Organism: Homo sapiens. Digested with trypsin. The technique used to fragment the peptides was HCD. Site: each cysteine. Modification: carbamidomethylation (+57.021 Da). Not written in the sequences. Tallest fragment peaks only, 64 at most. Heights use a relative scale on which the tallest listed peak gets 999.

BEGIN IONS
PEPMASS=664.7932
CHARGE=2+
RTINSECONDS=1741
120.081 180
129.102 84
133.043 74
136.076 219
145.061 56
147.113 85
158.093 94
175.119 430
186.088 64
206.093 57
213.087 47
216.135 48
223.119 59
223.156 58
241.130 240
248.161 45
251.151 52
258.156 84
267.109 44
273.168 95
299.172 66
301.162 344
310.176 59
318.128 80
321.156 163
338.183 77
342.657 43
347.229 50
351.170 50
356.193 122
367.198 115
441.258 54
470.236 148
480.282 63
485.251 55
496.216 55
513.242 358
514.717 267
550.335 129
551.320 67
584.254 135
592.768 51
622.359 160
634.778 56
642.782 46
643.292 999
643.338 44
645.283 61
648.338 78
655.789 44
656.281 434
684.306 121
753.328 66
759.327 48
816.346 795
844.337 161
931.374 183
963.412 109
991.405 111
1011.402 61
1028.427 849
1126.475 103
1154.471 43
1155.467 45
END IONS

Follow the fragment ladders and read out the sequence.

With a charge of 2+, the precursor at m/z 664.7932 amounts to 1327.572 Da as a neutral molecule.

With water plus a proton (19.018) as the starting point, the y ladder from the C-terminus reads:
y1 175.119: +156.101 = R
y2 338.183: +163.064 = Y
y3 485.251: +147.068 = F
y4 645.283: +160.032 = C(+57.02)
y5 759.327: +114.044 = N
y6 816.346: +57.019 = G
y7 931.374: +115.028 = D
y8 1028.427: +97.053 = P
From: last y ion; to: whole peptide (MH+); difference: 300.15 = a gap (residues unknown)

The b series goes from the N-terminus, and its starting value is a proton (1.007):
b ion 145.061: +144.054 = a gap consistent with G + S
b ion 301.162: +156.101 = R
b ion 513.242: +212.080 = a gap consistent with D + P
b ion 684.306: +171.064 = a gap consistent with G + N
b ion 844.337: +160.031 = C(+57.02)
b ion 991.405: +147.068 = F
b ion 1154.471: +163.066 = Y
From the last b ion to the whole peptide (MH+, less water): 156.10 = R

So far the sequence reads (144.054 Da)RPDGNCFYR, with masses in place of the unread parts.

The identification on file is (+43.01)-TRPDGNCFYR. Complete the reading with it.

The gap of 144.054 is (+43.01)-T, calculated 144.053.
Calculated mass 1327.573 Da; observed 1327.572 Da.

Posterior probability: 0.99
Peak annotations:
| m/z | ion |
|---|---|
| 120.081 | immonium F |
| 133.043 | immonium C(cam) |
| 136.076 | immonium Y |
| 145.061 | b1+ |
| 158.093 | y1-NH3+ |
| 175.119 | y1+ |
| 213.087 | int. PD |
| 273.168 | a2+ |
| 301.162 | b2+ |
| 321.156 | y2-NH3+ |
| 338.183 | y2+ |
| 342.657 | b6++ |
| 485.251 | y3+ |
| 513.242 | b4+ |
| 514.717 | y8++ |
| 584.254 | y9-NH3++ |
| 592.768 | y9++ |
| 645.283 | y4+ |
| 655.789 | precursor-H2O++ |
| 656.281 | precursor-NH3++ |
| 684.306 | b6+ |
| 759.327 | y5+ |
| 816.346 | y6+ |
| 844.337 | b7+ |
| 931.374 | y7+ |
| 963.412 | a8+ |
| 991.405 | b8+ |
| 1011.402 | y8-NH3+ |
| 1028.427 | y8+ |
| 1126.475 | a9+ |
| 1154.471 | b9+ |
| 1155.467 | b9+ M+1 |